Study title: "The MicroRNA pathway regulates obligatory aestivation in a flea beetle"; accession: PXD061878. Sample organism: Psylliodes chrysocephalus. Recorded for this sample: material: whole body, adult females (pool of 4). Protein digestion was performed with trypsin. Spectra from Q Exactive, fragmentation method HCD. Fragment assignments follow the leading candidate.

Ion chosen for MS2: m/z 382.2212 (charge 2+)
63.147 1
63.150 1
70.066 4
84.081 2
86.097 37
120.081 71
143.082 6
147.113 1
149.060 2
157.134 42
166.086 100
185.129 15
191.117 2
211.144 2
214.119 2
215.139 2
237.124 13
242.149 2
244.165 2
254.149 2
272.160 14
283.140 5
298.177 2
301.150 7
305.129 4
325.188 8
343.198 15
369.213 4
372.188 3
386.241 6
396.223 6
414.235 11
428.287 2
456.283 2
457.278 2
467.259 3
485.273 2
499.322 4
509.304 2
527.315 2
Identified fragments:
86.097  imm(L/I)
120.081  imm(F)
143.082  internal-AA
157.134  a2
166.086  y1
185.129  b2
215.139  internal-IT
237.124  y2
242.149  internal-GIA
254.149  internal-ITG-H2O
272.160  internal-ITG
325.188  b4-H2O
343.198  b4
428.287  a5
456.283  b5
499.322  a6
509.304  b6-H2O
527.315  b6
Putative peptide: AITGIAAF, very likely
PTMs: none
Molecular formula: C36H58N8O10
Monoisotopic mass: 762.4276 Da
Mass error: +0.3 ppm
Matched intensity: 82%
Bond coverage: 5 of 7
Neutral mass: 762.428 Da
Residues whose order the peaks leave open: A1-I2, T3-G4